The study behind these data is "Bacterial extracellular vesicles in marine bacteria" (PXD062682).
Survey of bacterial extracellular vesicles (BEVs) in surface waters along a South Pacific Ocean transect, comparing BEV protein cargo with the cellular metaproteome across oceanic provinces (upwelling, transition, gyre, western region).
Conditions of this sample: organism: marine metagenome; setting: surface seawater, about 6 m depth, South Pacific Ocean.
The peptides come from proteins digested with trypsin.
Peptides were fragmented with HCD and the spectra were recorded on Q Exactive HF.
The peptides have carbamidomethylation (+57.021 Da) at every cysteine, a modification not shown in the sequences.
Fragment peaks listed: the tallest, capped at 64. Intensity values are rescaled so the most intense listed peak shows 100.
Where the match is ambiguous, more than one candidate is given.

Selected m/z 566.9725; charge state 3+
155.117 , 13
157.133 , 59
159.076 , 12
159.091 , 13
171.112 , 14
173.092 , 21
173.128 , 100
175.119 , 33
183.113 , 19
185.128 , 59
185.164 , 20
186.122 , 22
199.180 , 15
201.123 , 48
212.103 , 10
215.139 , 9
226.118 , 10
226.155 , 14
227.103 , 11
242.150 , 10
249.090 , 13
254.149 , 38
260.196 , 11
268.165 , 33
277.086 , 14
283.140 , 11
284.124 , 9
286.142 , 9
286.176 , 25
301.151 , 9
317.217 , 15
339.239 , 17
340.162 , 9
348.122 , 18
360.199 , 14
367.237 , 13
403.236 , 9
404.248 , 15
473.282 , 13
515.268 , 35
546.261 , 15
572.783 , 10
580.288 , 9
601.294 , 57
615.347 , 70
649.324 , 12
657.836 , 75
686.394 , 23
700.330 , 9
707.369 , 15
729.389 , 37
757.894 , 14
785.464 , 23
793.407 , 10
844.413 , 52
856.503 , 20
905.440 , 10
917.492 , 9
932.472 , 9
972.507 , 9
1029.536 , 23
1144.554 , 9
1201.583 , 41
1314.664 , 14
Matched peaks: none made
Likeliest peptide: not identified
Neutral mass: 1697.896 Da